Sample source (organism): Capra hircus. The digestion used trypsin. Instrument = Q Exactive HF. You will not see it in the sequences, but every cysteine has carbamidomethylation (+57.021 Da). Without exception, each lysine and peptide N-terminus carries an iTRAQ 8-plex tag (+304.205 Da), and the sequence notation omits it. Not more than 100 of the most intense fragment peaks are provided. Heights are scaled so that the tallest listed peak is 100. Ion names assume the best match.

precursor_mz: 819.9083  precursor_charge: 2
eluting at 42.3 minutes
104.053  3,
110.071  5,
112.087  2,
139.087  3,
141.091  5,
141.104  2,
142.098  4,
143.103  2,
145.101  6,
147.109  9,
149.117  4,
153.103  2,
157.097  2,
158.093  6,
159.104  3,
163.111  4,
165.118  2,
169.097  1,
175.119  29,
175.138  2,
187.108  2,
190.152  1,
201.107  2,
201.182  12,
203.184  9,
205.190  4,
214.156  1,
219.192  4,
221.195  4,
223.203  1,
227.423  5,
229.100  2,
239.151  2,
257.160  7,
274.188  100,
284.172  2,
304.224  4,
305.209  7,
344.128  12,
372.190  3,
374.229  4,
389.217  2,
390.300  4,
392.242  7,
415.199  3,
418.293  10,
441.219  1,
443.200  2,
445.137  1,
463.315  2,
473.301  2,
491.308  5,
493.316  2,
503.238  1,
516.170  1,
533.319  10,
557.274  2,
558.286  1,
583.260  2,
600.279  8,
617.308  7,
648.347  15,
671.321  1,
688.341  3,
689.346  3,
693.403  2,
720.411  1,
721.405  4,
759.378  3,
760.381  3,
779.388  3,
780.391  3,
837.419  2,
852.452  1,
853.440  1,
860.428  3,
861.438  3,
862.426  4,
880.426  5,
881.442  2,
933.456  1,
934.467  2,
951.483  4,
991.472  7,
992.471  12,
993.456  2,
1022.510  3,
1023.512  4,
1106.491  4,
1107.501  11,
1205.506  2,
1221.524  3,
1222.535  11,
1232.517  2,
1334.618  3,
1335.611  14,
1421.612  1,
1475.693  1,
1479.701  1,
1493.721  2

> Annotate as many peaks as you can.
104.053 Imm-M | 112.087 Imm-R-NH3 | 158.093 y1-NH3 | 169.097 AP internal | 175.119 y1 | 201.107 PM-CO internal | 229.100 PM internal | 257.160 y2-NH3 | 274.188 y2 | 305.209 whole tag | 344.128 PMD internal | 372.190 y3-NH3 | 389.217 y3 | 390.300 a1 | 418.293 b1 | 503.238 y4-NH3 | 533.319 b2 | 600.279 y5-NH3 | 617.308 y5 | 648.347 b3 | 671.321 y6-NH3 | 688.341 y6 | 759.378 y7 | 779.388 b4 | 860.428 y8 | 862.426 b5-H2O | 880.426 b5 | 933.456 b6-H2O | 951.483 b6 | 991.472 y9 | 1022.510 b7 | 1023.512 b7 M+1 | 1106.491 y10 | 1221.524 y11

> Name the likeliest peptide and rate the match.
IDDMTAAPMDVR
Estimated confidence: secure, 99%

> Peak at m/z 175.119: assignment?
m/z 175.119 is due to y1, that is, the last residue (R), charge 1+.

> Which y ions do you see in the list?
y1, y2, y3, y5, y6, y7, y8, y9, y10 and y11.

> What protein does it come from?
Replication protein A 32 kDa subunit (RPA2, A0A452F752), residues 94 to 105.

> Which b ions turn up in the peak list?
b1, b2, b3, b4, b5, b6 and b7.